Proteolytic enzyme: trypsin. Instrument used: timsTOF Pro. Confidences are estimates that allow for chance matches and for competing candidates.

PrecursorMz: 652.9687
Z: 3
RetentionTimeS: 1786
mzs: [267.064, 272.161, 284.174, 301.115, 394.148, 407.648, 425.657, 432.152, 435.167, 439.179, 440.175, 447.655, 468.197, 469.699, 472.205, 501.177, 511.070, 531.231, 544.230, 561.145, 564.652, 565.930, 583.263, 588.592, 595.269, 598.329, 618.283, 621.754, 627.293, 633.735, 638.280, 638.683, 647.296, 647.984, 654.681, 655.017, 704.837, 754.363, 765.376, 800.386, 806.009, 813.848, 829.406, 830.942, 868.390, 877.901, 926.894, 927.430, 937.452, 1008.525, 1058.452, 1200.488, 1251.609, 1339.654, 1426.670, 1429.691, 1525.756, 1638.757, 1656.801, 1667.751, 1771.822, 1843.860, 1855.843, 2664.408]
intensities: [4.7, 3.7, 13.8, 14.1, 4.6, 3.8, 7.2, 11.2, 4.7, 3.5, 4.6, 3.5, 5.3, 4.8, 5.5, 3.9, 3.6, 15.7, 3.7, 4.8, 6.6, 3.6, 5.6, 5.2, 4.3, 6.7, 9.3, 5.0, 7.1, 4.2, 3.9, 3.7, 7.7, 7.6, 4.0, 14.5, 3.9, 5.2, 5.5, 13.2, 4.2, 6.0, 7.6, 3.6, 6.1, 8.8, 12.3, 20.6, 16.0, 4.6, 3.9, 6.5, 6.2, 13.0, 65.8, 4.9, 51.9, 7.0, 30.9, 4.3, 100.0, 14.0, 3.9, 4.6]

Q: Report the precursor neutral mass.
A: 1955.884 Da. Working: subtract the proton mass 1.00728 from the m/z, then multiply by 3.

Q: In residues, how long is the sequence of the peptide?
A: Residue count: 18.

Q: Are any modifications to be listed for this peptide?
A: The answer is no.

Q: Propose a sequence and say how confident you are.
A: {"NADMVSSMLAHSDQSVHK": "confident"}

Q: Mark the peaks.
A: y2 = 284.174, y5 = 598.329, y7 = 800.386, y8 = 937.452, y12 = 1339.654, y13 = 1426.670, y14 = 1525.756, y15 = 1656.801, y16 = 1771.822, b3 = 301.115, b4 = 432.152, b5 = 531.231, y13-H2O^2 = 704.837, y14-H2O^2 = 754.363, y15-H2O = 1638.757, y16-NH3^2 = 877.901, precursor-NH3^3 = 647.296

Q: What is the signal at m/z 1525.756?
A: Ion y14 is the peak at m/z 1525.756: the last 14 residues (VSSMLAHSDQSVHK), charge 1+.

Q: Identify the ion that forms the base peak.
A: m/z 1771.822 is identified as y16, representing the last 16 residues (DMVSSMLAHSDQSVHK), charge 1+.

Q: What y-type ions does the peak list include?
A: y2, y5, y7, y8, y12, y13, y14, y15 and y16.